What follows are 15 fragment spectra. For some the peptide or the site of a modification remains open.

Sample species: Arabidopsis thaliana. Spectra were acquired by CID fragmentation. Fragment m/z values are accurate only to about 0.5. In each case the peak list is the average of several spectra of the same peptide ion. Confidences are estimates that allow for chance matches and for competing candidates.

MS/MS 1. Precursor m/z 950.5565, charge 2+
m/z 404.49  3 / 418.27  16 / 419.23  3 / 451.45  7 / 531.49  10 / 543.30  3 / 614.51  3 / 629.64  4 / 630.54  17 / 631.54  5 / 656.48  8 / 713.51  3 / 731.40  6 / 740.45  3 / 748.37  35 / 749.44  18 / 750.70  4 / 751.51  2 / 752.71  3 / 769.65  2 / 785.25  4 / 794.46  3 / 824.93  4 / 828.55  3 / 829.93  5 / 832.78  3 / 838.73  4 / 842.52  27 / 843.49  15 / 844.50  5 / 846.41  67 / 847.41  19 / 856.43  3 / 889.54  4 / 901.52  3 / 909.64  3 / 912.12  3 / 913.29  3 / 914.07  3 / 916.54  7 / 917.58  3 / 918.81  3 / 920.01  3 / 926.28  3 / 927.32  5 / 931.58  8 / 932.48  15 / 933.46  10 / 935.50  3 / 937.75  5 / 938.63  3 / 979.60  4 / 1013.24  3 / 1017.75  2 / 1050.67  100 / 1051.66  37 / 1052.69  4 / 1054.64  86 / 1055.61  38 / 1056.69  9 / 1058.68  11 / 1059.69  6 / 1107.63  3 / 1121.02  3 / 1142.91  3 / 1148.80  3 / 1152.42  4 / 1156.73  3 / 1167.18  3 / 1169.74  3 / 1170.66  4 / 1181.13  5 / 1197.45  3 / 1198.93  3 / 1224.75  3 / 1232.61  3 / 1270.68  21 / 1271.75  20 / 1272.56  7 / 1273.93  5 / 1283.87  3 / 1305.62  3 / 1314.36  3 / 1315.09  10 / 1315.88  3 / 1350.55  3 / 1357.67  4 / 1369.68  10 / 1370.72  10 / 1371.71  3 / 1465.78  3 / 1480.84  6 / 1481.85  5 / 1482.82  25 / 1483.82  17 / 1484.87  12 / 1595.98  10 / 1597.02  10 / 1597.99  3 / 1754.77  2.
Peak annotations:
* 543.30 = y5
* 656.48 = y6
* 842.52 = y8
* 1054.64 = y10
* 1169.74 = y11
* 1270.68 = y12
* 1369.68 = y13
* 1482.82 = y14
* 418.27 = b1
* 531.49 = b2
* 630.54 = b3
* 731.40 = b4
* 846.41 = b5
* 1058.68 = b7
* 1357.67 = b10
* 1465.78 = y14-NH3
* 713.51 = b4-H2O
* 828.55 = b5-H2O
* 419.23 = b1 iso1
* 631.54 = b3 iso1
* 843.49 = y8 iso1
* 847.41 = b5 iso1
* 1055.61 = y10 iso1
* 1059.69 = b7 iso1
* 1271.75 = y12 iso1
* 1370.72 = y13 iso1
* 1483.82 = y14 iso1
Candidates, best first:
  [+304.2054]-ILVTDPDSVLGPLTR (99%)
Molecular formula: C78[13C]7H146N21[15N]O26 | Organism: Arabidopsis thaliana

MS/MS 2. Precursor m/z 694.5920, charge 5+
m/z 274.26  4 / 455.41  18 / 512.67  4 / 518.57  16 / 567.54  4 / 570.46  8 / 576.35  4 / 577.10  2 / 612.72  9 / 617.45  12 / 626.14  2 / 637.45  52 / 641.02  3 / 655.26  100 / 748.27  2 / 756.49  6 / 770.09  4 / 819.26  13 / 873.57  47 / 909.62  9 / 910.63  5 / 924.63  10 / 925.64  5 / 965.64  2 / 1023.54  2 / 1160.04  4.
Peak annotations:
* 274.26 = y2
* 756.49 = y7
* 924.63 = y9
* 1023.54 = y10
* 576.35 = y11++
* 626.14 = y12++
* 748.27 = y14++
* 617.45 = b4
* 909.62 = b6
* 455.41 = b6++
* 1160.04 = b16++
* 518.57 = a3
* 925.64 = y9 iso1
Candidates, best first:
  [+304.2054]-AAVAYEPNK[+304.2054]PLVIEDVQVAPPQAGEVR (90%)
Molecular formula: C142[13C]14H254N40[15N]2O46 | Organism: Arabidopsis thaliana

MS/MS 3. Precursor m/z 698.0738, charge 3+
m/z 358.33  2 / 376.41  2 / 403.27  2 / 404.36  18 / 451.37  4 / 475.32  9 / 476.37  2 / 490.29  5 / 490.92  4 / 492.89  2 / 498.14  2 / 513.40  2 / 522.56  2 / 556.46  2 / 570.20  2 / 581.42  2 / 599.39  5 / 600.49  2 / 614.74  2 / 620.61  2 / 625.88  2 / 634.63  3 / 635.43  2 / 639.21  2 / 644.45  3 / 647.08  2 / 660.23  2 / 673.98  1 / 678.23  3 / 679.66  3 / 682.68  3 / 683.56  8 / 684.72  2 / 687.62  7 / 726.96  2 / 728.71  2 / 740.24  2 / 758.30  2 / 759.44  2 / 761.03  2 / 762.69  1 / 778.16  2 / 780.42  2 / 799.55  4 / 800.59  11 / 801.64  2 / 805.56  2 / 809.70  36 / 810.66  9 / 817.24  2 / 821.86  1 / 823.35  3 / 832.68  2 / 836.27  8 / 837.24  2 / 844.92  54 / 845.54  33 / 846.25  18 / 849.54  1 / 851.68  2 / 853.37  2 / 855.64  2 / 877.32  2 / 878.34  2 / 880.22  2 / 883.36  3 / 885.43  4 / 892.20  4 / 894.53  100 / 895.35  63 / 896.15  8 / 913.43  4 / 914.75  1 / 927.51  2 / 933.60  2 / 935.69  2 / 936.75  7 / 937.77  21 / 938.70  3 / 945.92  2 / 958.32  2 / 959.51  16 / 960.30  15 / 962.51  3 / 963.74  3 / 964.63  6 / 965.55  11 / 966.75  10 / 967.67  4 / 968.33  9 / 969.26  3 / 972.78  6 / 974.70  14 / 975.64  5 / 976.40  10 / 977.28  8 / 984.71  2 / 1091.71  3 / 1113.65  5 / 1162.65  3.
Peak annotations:
* 809.70 = y14++
* 844.92 = y15++
* 404.36 = b1
* 475.32 = b2
* 800.59 = b5
* 984.71 = b7
* 1113.65 = b8
* 959.51 = b15++
* 683.56 = b4-H2O
* 376.41 = a1
* 476.37 = b2 iso1
* 684.72 = b4-H2O iso1
* 801.64 = b5 iso1
Candidates, best first:
  [+304.2054]-VAPEVIAEYTVTALRR (99%)
Molecular formula: C87[13C]7H158N25[15N]O27 | Organism: Arabidopsis thaliana

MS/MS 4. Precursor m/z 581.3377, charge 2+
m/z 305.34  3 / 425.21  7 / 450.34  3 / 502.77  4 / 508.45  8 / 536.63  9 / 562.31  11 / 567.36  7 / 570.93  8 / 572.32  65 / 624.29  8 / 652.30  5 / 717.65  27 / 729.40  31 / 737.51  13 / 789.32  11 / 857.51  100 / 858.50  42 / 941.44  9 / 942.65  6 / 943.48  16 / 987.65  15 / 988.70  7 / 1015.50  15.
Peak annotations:
* 425.21 = y3
* 737.51 = b4
* 987.65 = b6
* 562.31 = a3
* 988.70 = b6 iso1
Candidates, best first:
  [+304.2054]-EGVFHLR (90%)
Molecular formula: C46[13C]7H84N15[15N]O13

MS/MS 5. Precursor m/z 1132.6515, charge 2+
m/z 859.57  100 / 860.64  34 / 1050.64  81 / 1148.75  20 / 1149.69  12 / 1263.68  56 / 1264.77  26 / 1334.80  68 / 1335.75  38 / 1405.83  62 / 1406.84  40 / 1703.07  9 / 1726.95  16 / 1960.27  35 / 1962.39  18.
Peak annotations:
* 1148.75 = y8
* 1263.68 = y9
* 1334.80 = y10
* 1405.83 = y11
* 1703.07 = y14
* 859.57 = b5
* 1726.95 = b14
* 860.64 = b5 iso1
* 1149.69 = y8 iso1
* 1264.77 = y9 iso1
* 1335.75 = y10 iso1
* 1406.84 = y11 iso1
Candidates, best first:
  [+304.2054]-EQLALAADVPLTAESK[+304.2054] (90%)
Molecular formula: C86[13C]14H170N24[15N]2O32 | Organism: Arabidopsis thaliana

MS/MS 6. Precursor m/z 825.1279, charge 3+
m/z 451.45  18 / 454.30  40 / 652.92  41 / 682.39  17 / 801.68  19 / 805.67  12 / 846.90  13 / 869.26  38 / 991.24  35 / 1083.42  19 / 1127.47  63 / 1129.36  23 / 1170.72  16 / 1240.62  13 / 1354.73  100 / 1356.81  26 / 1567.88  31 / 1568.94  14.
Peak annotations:
* 1240.62 = y11
* 1354.73 = y12
* 454.30 = b3++
* 652.92 = b7++
* 991.24 = b13++
* 869.26 = b11-H2O++
Candidates, best first:
  [+304.2054]-GIK[+304.2054]PDNATFTTIISC[+57.0215]AR (90%)
Molecular formula: C94[13C]14H181N29[15N]2O32S | Organism: Arabidopsis thaliana

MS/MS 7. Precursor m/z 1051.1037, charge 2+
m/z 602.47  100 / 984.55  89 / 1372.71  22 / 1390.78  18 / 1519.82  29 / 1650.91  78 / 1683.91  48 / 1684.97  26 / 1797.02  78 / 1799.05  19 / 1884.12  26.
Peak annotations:
* 984.55 = y6
* 1683.91 = y13
* 602.47 = b3
* 1390.78 = b11
* 1650.91 = b13
* 1372.71 = b11-H2O
* 1519.82 = b12-H2O
* 1684.97 = y13 iso1
Candidates, best first:
  [+304.2054]-LLAIGETDDASFIK[+304.2054] (90%)
Molecular formula: C81[13C]14H157N21[15N]2O29 | Organism: Arabidopsis thaliana

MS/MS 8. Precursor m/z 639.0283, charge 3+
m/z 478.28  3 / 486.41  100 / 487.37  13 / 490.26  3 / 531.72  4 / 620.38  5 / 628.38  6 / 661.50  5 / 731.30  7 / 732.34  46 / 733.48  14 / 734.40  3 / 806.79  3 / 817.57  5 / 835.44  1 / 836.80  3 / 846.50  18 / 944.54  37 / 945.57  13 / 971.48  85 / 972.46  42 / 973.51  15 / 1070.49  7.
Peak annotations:
* 971.48 = y8
* 486.41 = y8++
* 1070.49 = y9
* 732.34 = b4
* 944.54 = b6
* 806.79 = b12++
* 733.48 = b4 iso1
* 945.57 = b6 iso1
* 972.46 = y8 iso1
Candidates, best first:
  [+304.2054]-NEALIVPGYTHLQR (90%)
Molecular formula: C79[13C]7H139N24[15N]O24 | Organism: Arabidopsis thaliana

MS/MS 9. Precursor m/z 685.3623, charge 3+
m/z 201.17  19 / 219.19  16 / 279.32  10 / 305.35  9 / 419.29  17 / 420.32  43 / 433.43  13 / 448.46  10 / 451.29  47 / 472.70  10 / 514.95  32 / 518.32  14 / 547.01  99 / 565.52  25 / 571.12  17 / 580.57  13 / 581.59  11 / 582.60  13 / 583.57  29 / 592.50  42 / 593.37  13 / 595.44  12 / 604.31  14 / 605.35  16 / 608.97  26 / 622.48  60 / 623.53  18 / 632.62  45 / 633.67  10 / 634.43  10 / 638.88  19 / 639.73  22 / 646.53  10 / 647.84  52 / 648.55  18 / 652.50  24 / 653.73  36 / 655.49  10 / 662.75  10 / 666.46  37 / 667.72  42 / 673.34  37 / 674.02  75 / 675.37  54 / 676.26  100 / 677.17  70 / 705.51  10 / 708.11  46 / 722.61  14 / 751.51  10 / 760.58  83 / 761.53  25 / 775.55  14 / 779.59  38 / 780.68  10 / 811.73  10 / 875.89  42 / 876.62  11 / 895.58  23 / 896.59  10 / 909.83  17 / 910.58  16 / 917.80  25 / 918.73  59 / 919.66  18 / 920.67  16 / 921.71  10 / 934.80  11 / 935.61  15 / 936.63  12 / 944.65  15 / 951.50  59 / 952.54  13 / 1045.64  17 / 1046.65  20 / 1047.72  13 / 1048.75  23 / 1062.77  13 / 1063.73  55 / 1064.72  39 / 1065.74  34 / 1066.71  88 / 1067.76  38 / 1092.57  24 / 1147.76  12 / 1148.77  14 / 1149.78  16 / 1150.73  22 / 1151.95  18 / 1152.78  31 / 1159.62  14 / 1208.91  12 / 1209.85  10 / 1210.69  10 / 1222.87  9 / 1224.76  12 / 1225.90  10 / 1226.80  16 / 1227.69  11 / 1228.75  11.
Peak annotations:
* 451.29 = y1
* 565.52 = y2
* 622.48 = y3
* 751.51 = y4
* 895.58 = y6
* 647.84 = y10++
* 419.29 = b1
* 518.32 = b2
* 632.62 = b3
* 760.58 = b4
* 944.65 = b6
* 1159.62 = b8
* 580.57 = b8++
* 608.97 = b9++
* 652.50 = b10++
* 433.43 = y1-H2O
* 708.11 = b11-H2O++
* 623.53 = y3 iso1
* 633.67 = b3 iso1
* 761.53 = b4 iso1
* 896.59 = y6 iso1
Candidates, best first:
  [+304.2054]-NVNQPSSQGSEGNK[+304.2054] (99%)
Molecular formula: C70[13C]14H140N26[15N]2O31 | Organism: Arabidopsis thaliana

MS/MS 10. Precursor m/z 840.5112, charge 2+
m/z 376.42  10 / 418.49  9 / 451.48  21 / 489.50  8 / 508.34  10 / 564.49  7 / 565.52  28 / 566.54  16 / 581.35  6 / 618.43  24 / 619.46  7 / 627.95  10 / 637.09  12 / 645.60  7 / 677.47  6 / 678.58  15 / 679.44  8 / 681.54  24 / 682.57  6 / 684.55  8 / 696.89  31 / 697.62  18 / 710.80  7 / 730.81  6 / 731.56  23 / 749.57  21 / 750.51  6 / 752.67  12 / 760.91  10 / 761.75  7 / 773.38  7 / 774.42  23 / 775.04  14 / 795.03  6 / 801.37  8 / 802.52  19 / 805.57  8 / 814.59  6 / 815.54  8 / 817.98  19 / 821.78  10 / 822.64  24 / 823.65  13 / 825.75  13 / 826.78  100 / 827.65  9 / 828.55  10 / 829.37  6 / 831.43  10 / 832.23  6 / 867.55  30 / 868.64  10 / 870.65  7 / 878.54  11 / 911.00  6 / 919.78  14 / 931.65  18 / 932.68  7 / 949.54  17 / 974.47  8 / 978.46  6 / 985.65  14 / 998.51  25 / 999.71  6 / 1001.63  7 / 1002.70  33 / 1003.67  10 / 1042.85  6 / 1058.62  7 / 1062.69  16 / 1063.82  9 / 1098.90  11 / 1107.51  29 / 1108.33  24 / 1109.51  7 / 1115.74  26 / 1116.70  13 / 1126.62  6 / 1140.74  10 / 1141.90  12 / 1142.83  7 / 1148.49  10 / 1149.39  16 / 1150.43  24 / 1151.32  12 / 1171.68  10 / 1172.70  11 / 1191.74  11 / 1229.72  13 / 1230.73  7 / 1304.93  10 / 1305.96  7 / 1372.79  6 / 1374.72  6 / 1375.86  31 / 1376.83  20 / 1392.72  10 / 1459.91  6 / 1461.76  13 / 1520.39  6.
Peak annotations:
* 451.48 = y1
* 508.34 = y2
* 565.52 = y3
* 678.58 = y4
* 749.57 = y5
* 878.54 = y6
* 949.54 = y7
* 1062.69 = y8
* 1191.74 = y9
* 1304.93 = y10
* 376.42 = b1
* 489.50 = b2
* 618.43 = b3
* 731.56 = b4
* 802.52 = b5
* 931.65 = b6
* 1002.70 = b7
* 1115.74 = b8
* 1172.70 = b9
* 1229.72 = b10
* 619.46 = b3 iso1
* 679.44 = y4 iso1
* 750.51 = y5 iso1
* 1003.67 = b7 iso1
* 1063.82 = y8 iso1
* 1116.70 = b8 iso1
* 1230.73 = b10 iso1
* 1305.96 = y10 iso1
Candidates, best first:
  [+304.2054]-ALELAEAIGGK[+304.2054] (99%)
Molecular formula: C61[13C]14H130N18[15N]2O22 | Organism: Arabidopsis thaliana

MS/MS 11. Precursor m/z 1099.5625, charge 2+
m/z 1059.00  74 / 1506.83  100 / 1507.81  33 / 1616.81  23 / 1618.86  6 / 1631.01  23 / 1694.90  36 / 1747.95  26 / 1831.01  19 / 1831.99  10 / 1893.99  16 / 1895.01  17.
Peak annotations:
* 1694.90 = b12
* 1616.81 = y15-NH3
Candidates, best first:
  [+304.2054]-M[+15.9949]IQPQTYLNVADNSGAR (60%)
  other (40%)

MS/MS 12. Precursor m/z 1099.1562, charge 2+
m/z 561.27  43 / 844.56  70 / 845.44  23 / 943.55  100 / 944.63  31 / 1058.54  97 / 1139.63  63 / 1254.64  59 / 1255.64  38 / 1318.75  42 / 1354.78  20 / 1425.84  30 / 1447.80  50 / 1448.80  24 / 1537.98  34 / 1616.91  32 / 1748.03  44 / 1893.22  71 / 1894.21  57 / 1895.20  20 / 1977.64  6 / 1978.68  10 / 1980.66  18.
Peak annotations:
* 1139.63 = y7
* 1254.64 = y8
* 1537.98 = y11
* 561.27 = b3
* 844.56 = b6
* 943.55 = b7
* 1058.54 = b8
* 1318.75 = b10
* 1447.80 = b11
* 1748.03 = y13-NH3
* 845.44 = b6 iso1
* 944.63 = b7 iso1
* 1255.64 = y8 iso1
* 1448.80 = b11 iso1
Candidates, best first:
  [+304.2054]-AGQVIAVDFIESVIK[+304.2054] (99%)
Molecular formula: C87[13C]14H169N23[15N]2O28 | Organism: Arabidopsis thaliana

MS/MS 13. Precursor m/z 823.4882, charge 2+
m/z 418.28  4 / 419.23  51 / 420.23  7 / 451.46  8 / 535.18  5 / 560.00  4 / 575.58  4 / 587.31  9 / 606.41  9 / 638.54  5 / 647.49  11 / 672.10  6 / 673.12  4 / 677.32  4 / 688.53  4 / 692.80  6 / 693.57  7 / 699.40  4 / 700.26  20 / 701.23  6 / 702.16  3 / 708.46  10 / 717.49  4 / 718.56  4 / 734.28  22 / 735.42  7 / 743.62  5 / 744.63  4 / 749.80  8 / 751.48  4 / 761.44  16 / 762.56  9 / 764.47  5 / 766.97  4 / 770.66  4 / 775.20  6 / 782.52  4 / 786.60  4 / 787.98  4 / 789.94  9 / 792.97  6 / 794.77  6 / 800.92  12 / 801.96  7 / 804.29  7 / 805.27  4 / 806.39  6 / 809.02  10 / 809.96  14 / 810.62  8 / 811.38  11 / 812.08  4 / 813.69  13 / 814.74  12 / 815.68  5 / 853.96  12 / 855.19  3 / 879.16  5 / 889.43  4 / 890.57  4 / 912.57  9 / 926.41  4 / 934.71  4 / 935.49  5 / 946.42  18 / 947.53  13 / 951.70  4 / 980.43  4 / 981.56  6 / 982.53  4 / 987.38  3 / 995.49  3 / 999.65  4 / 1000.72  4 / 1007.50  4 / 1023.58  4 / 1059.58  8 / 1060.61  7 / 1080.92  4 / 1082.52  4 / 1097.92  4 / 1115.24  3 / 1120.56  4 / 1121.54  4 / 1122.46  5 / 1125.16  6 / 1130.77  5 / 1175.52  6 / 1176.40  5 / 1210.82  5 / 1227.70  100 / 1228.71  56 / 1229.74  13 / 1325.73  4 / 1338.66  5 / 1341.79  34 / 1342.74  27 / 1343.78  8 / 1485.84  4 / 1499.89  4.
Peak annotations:
* 606.41 = y5
* 677.32 = y6
* 734.28 = y7
* 946.42 = y9
* 1059.58 = y10
* 1130.77 = y11
* 1227.70 = y12
* 419.23 = b1
* 587.31 = b3
* 700.26 = b4
* 813.69 = b5
* 912.57 = b6
* 418.28 = y3-H2O
* 951.70 = b7-H2O
* 1023.58 = b8-NH3
* 420.23 = b1 iso1
* 701.23 = b4 iso1
* 735.42 = y7 iso1
* 947.53 = y9 iso1
* 1060.61 = y10 iso1
* 1228.71 = y12 iso1
Candidates, best first:
  [+304.2054]-NPAIIVGAGLFNR (99%)
Molecular formula: C68[13C]7H124N21[15N]O19 | Organism: Arabidopsis thaliana

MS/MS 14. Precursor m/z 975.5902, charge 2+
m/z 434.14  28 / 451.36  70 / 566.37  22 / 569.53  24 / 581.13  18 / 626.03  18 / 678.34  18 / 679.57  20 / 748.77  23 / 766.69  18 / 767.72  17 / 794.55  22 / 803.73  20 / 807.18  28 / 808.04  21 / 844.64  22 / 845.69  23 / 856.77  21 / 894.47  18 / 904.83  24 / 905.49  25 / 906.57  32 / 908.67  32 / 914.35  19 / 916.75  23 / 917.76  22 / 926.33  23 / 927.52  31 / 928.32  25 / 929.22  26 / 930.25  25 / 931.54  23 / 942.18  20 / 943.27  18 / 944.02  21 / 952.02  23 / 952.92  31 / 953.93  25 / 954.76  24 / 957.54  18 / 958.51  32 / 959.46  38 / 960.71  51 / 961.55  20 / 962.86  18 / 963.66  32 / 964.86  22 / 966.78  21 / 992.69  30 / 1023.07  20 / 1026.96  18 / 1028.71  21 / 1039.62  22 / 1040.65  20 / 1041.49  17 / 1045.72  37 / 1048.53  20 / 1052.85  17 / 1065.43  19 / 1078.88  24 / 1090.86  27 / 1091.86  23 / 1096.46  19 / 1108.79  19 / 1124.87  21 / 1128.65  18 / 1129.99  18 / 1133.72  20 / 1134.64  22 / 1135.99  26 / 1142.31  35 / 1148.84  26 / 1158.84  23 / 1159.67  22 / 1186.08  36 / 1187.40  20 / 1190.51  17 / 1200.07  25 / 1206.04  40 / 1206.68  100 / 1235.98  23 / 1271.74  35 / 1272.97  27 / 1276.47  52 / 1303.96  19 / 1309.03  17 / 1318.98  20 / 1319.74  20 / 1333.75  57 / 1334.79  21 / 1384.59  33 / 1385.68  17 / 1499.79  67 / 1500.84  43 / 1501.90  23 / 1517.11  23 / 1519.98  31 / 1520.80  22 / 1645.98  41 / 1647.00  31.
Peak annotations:
* 451.36 = y1
* 566.37 = y2
* 679.57 = y3
* 905.49 = y5
* 1318.98 = y9
* 434.14 = b1
* 1045.72 = b7
* 1158.84 = b8
* 1271.74 = b9
* 1384.59 = b10
* 1499.79 = b11
* 966.78 = parent-H2O++
* 1159.67 = b8 iso1
* 1385.68 = b10 iso1
* 1500.84 = b11 iso1
Candidates, best first:
  [+304.2054]-EVVNGLELILDK[+304.2054] (90%)
Molecular formula: C74[13C]14H152N20[15N]2O26 | Organism: Arabidopsis thaliana

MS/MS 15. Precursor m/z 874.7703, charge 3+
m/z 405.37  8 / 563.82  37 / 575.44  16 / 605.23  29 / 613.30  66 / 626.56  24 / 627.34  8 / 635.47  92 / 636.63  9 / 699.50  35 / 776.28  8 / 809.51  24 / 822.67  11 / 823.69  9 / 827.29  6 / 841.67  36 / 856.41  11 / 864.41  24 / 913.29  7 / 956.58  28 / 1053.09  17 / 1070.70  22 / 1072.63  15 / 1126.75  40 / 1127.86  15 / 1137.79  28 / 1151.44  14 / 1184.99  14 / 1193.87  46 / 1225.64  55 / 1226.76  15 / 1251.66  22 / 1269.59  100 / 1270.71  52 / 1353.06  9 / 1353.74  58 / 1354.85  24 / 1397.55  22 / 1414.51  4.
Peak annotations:
* 575.44 = y5
* 1269.59 = y11
* 635.47 = y11++
* 1397.55 = y12
* 699.50 = y12++
* 809.51 = b5
* 405.37 = b5++
* 956.58 = b6
* 1126.75 = b8
* 563.82 = b8++
* 1225.64 = b9
* 1353.74 = b10
* 776.28 = b12++
* 1053.09 = b17++
* 1251.66 = y11-H2O
* 626.56 = y11-H2O++
* 1127.86 = b8 iso1
* 1226.76 = b9 iso1
* 1270.71 = y11 iso1
* 1354.85 = b10 iso1
Candidates, best first:
  [+304.2054]-AYGNVFIGVQPTFGYEGDPMR (90%)
Molecular formula: C113[13C]7H176N29[15N]O34S | Organism: Arabidopsis thaliana